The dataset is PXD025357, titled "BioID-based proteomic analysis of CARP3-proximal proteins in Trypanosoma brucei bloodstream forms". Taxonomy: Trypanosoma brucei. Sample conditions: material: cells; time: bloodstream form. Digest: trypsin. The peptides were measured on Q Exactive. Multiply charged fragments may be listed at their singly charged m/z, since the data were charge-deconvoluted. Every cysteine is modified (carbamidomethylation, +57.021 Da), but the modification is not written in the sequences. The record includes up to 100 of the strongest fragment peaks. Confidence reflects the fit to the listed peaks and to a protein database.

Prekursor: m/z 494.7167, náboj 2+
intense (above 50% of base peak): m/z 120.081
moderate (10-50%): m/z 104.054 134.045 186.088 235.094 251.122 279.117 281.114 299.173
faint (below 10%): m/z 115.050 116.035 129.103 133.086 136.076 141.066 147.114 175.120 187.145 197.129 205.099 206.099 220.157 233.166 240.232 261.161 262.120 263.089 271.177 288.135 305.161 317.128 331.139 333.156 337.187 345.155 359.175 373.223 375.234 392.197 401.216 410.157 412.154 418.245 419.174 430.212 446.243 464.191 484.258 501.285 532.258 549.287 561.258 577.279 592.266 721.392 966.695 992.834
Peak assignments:
- M immonium, 104.05
- b2, 115.05
- y1-H2O, 116.04
- F immonium, 120.08
- y1, 134.05
- b3, 186.09
- int LF-CO, 233.17
- int MM-CO, 235.09
- int FM-CO, 251.12
- int LF, 261.16
- int MM, 263.09
- a4, 271.18
- int FM, 279.12
- y2, 281.11
- b4, 299.17
- int FMM, 410.16
- y3, 412.15
- a5, 418.25
- b5, 446.24
- a6, 549.29
- b6, 577.28
Putative peptide: GGALFMMFD
Certainty: 0.99
Bonds covered: 7 of 8 | Organism: Trypanosoma brucei | Neutral mass: 987.419 Da | Peptide ends: one end was not made by the enzyme